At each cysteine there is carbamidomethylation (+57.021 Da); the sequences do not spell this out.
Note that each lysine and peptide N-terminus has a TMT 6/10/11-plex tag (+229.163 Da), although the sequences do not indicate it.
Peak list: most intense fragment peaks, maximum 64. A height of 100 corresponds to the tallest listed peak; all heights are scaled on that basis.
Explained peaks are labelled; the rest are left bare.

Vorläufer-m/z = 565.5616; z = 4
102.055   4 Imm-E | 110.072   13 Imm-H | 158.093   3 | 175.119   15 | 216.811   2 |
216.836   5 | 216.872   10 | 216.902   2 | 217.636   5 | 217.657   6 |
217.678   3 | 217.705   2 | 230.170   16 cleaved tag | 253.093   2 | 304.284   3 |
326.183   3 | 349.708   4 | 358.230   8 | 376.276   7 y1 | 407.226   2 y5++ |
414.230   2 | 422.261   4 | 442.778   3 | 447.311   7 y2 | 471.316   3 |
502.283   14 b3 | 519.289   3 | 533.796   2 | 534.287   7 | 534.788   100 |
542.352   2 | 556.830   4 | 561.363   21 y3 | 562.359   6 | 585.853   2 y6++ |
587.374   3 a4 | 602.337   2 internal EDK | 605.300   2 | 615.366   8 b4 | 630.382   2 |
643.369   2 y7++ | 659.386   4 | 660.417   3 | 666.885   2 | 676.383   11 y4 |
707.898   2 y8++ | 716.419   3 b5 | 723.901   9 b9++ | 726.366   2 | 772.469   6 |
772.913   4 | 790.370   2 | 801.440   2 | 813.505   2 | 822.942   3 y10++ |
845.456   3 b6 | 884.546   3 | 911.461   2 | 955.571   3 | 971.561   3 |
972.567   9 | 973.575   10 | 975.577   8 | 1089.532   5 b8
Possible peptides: {"TGNLTEEDKHN(deam)NAK": "high", "TGNLTEEDKHNN(deam)AK": "very low"}
Positional isomers that this scan does not fully resolve.
Elemental formula: C87[13C]12H162N23[15N]3O33
Calculated mass: 2258.2111 Da
Intensity explained: 33%
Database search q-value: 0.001
Protein match: Plastin-3 (Pls3, Q63598)
Protein positions: 574-587
Stretches of unproven order: T1-N3

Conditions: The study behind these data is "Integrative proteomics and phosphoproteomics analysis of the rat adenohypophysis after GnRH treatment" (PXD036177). The specimen is from Rattus norvegicus. Experimental condition: material: adenohypophysis; multiplexed conditions: negative control and GnRH (gonadorelin) treated. Digestion was done with trypsin. MS instrument: Q Exactive HF | fragmentation: HCD.